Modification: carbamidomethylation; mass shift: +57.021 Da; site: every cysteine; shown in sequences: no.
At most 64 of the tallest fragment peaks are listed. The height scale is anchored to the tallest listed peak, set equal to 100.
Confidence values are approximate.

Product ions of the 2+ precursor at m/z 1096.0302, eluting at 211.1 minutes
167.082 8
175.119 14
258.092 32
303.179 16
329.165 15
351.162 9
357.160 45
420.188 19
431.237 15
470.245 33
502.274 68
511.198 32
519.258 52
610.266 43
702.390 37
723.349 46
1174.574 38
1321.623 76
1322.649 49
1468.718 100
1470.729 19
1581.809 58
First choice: (pyro)-QAAPCVLFFDELDSIAQQR [99%]
Modified residues: cyclisation to pyroglutamate on the N-terminus
Chemical formula: C97H147N25O31S
Monoisotopic mass: 2190.0416 Da
Share of listed intensity explained: 63%
Cleavages seen: 9 of 18
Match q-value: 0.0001
Neutral mass: 2190.046 Da
Residues whose order the peaks leave open: Q1-C5, D10-D13, S14-I15
Fragment annotation:
| m/z | ion |
|---|---|
| 1468.72 | y12+ |
| 502.27 | y4+ |
| 723.35 | b7+ |
| 357.16 | int. PCV |
| 610.27 | b6+ |
| 1174.57 | y10+ |
| 702.39 | y6+ |
| 470.25 | int. PCVL |
| 258.09 | int. PC |
| 511.20 | b5+ |
| 303.18 | y2+ |
| 431.24 | y3+ |
| 175.12 | y1+ |

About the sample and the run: Conditions of this sample: organism: Thalassiosira pseudonana; strain: CCMP1335; material: whole cells; treatment: zinc added (no cobalt); time: log phase; medium: EDTA-buffered trace metal seawater medium. Proteins were cut into peptides with trypsin. Instrument for these spectra: Q Exactive.